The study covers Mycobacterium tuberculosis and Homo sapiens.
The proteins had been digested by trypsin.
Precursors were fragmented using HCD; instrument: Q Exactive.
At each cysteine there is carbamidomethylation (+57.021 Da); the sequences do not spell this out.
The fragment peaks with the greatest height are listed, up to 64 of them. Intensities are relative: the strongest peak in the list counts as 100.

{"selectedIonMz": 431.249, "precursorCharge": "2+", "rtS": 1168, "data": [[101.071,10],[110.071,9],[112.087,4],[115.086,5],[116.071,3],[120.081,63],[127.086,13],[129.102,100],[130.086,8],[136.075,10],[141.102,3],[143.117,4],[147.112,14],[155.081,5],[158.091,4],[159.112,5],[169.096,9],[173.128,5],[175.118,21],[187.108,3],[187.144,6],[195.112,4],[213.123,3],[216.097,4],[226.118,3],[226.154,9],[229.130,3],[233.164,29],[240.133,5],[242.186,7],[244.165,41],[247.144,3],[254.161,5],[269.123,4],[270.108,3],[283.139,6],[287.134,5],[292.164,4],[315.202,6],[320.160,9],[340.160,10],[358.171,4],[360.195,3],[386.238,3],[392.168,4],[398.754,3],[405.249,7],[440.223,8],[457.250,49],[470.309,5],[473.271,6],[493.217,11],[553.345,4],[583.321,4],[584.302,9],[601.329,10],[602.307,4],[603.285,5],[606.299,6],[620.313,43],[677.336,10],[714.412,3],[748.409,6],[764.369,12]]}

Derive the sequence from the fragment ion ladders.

Precursor (2+) at m/z 431.249: neutral mass 860.483 Da.

y series read C-terminus first; origin at water plus a proton (19.018):
y1 175.118: +156.100 = R
y3 360.195: +185.077 = perhaps A + N, or G + Q (order unknown)
y4 457.250: +97.055 = P
y5 620.313: +163.063 = Y
y6 748.409: +128.096 = K
Remaining mass between the last y ion and MH+: 113.08 = L/I

b ladder as read from the N-terminus, with a proton (1.007) as the base:
b2 242.186: +241.179 = perhaps K + L/I (order unknown)
b3 405.249: +163.063 = Y

Together the steps give LKYP[185.077]R, with each open stretch written as its mass. Any L could be I.

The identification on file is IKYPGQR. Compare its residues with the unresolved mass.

Gap 185.077 -> GQ (185.080)
Peptide mass: 860.487 Da (calculated).

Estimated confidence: confident
Annotated peaks: imm. Q at 101.07, imm. R-NH3 at 112.09, imm. Y at 136.08, y1-NH3 at 158.09, y1 at 175.12, y4^2 at 229.13, b2 at 242.19, int(PGQ) at 283.14, y3 at 360.20, b3 at 405.25, y4-NH3 at 440.22, y4 at 457.25, y5-NH3 at 603.29, y5 at 620.31, y6 at 748.41